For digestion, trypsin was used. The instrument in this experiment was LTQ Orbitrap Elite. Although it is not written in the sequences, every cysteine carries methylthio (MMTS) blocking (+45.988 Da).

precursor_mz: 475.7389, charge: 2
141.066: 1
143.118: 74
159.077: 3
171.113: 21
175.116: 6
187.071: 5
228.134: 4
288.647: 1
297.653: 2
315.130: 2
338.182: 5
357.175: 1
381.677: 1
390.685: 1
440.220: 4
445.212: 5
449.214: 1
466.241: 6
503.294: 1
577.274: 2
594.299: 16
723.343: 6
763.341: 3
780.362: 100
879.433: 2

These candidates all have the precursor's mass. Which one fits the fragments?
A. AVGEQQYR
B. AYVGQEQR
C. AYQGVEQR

Option A. A count of matched b and y ions gives 12 for A, 3 for B and 3 for C.

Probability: 0.99
Ion assignments: 780.36 y6, 143.12 a2, 171.11 b2, 594.30 y4, 466.24 y3, 723.34 y5, 338.18 y2, 187.07 GE internal, 228.13 b3, 440.22 y7^2, 763.34 y6-NH3, 159.08 GE-CO internal, 577.27 y4-NH3, 879.43 y7, 315.13 GEQ internal, 297.65 y4^2, 381.68 y6-H2O^2, 449.21 y3-NH3, 390.69 y6^2, 357.18 b4